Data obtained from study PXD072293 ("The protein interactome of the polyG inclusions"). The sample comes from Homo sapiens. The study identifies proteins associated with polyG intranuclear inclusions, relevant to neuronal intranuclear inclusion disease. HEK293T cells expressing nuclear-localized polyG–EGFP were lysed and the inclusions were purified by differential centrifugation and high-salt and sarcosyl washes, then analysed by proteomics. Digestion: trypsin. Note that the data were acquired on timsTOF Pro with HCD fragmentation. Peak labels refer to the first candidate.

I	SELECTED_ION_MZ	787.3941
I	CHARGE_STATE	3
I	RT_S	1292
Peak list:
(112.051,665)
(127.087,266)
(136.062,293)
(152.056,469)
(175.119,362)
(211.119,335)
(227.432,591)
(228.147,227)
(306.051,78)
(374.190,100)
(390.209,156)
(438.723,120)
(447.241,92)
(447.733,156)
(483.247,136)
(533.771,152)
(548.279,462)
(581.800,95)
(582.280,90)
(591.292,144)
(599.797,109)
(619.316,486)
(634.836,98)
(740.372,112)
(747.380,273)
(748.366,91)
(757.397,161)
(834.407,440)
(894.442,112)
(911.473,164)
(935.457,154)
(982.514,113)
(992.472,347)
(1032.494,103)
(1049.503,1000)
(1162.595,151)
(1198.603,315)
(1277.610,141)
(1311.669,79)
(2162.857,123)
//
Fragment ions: 175.119 y1 +R, 390.209 y3 +SQ, 548.279 y5 +GT, 619.316 y6 +A, 747.380 y7 +Q, 374.190 y7++, 834.407 y8 +S, 935.457 y9 +T, 992.472 y10 +G, 1049.503 y11 +G, 1162.595 y12 +L, 581.800 y12++, 1277.610 y13 +D, 228.147 b2 +AR, 740.372 b8, 911.473 b9 +K[+43.0058], 982.514 b10 +A, 1198.603 b12 +TD, 599.797 b12++, 1311.669 b13 +L, 211.119 b2-NH3, 894.442 b9-NH3, 447.241 b9-H2O++, 447.733 b9-NH3++, 483.247 b10-NH3++, 533.771 b11-NH3++, 591.292 b12-NH3++
Proposed peptide: ARPPSGSSK[+43.0058]ATDLGGTSQAGTSQR
Est. probability: 0.90
Other possibilities: none close
Formula: C93H158N34O38; Bonds covered: 15 of 23; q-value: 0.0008; Species: Homo sapiens; Stretches of unproven order: A1-R2, P3-S8, G20-T21, S22-Q23